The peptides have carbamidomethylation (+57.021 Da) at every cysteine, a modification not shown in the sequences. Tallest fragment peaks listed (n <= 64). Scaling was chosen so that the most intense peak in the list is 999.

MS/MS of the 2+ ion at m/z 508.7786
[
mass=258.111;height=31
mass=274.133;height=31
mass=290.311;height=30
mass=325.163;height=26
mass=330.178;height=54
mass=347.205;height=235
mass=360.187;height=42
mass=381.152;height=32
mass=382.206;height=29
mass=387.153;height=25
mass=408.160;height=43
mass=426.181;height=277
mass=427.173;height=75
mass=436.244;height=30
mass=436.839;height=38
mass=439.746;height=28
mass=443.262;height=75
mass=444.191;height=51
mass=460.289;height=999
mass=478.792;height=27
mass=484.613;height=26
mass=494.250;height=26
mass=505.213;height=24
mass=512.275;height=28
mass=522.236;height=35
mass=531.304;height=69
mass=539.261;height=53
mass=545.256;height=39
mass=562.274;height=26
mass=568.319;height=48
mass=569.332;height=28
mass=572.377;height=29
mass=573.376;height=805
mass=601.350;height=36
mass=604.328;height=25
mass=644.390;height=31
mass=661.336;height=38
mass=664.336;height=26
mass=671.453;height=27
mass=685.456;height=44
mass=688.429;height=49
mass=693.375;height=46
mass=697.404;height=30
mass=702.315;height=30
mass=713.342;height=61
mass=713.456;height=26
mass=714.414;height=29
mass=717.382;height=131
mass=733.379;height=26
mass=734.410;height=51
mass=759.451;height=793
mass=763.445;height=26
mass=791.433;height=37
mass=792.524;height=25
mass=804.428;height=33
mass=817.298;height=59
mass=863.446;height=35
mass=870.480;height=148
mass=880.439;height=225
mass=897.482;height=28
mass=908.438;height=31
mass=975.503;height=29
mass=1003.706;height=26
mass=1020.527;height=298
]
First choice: EQWILTAR
Match confidence: almost certain, 99%
Other possibilities: none close
Mods: none | Monoisotopic mass: 1015.5451 Da | Matched intensity: 60% | Bonds covered: 4 of 7 | Observed mass: 1015.543 Da
Peak annotations:
- 347.205: y_3
- 460.289: y_4
- 573.376: y_5
- 759.451: y_6
- 258.111: b_2
- 444.191: b_3
- 330.178: y_3-NH3
- 443.262: y_4-NH3
- 870.480: y_7-NH3
- 426.181: b_3-H2O
- 539.261: b_4-H2O

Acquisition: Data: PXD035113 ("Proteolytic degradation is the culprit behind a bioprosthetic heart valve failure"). Biological source: Homo sapiens. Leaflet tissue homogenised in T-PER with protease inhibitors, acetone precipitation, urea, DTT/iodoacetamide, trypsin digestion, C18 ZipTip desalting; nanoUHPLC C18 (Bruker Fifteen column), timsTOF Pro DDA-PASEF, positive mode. Digested with trypsin.